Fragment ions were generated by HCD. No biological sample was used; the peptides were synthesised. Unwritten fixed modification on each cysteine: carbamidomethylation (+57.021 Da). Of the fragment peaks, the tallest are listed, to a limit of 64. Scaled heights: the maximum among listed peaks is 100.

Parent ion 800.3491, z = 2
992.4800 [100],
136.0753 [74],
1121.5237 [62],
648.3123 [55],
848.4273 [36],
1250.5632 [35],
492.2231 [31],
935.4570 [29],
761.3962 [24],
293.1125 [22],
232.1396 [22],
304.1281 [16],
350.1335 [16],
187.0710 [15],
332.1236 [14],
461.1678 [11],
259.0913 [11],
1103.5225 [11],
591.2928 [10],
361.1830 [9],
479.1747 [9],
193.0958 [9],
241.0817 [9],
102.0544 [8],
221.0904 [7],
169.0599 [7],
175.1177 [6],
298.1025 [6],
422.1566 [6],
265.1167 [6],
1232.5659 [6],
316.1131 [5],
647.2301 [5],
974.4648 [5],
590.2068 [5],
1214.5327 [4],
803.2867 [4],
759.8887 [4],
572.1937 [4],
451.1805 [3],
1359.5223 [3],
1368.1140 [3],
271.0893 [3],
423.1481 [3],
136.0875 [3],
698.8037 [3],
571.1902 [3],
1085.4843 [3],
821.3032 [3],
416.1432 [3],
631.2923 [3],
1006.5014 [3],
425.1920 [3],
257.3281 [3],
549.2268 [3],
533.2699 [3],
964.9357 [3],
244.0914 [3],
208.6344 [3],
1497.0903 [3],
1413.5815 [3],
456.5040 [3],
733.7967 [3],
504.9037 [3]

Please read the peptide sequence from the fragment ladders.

The precursor, m/z 800.3491 with charge state 2+, has neutral mass 1598.684 Da.

y ions read from the C-terminal end; the starting point is water plus a proton (19.018):
y1 175.1177: +156.0999 = R
y2 232.1396: +57.0219 = G
y3 361.1830: +129.0434 = E
y4 492.2231: +131.0401 = M
y5 591.2928: +99.0697 = V
y6 648.3123: +57.0195 = G
y7 761.3962: +113.0839 = L/I
y8 848.4273: +87.0311 = S
y9 935.4570: +87.0297 = S
y10 992.4800: +57.0230 = G
y11 1121.5237: +129.0437 = E
y12 1250.5632: +129.0395 = E
MH+ minus the last y ion: 349.13 = a gap, perhaps W + Y

b ions: N-terminus first, starting mass one proton (1.007):
b? 187.0710: +186.0637 = a gap, perhaps W, or A + D, or E + G
b? 350.1335: +163.0625 = Y
b? 479.1747: +129.0412 = E

Partial sequence: [gap 186.0637]YEEGSSLGVMEGR. Leu and Ile weigh the same, so both are written L.

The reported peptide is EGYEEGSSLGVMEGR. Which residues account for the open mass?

EG weighs 186.064, for the gap of 186.0637.
Its calculated mass is 1598.688 Da, and the precursor gives 1598.684.

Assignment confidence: 0.99
What each peak is: 992.48 y10, 136.08 Y immonium, 1121.52 y11, 648.31 y6, 848.43 y8, 1250.56 y12, 492.22 y4, 935.46 y9, 761.40 y7, 293.11 internal YE, 232.14 y2, 350.13 b3, 187.07 b2, 332.12 b3-H2O, 461.17 b4-H2O, 259.09 internal EE, 1103.52 y11-H2O, 591.29 y5, 361.18 y3, 479.17 b4, 193.10 internal GY-CO, 241.08 internal EE-H2O, 102.05 a1, 221.09 internal GY, 169.06 b2-H2O, 175.12 y1, 298.10 internal EEG-H2O, 422.16 internal YEE, 265.12 internal YE-CO, 316.11 internal EEG, 647.23 b6-H2O, 974.46 y10-H2O, 590.21 b5-H2O, 451.18 a4, 698.80 y13-NH3^2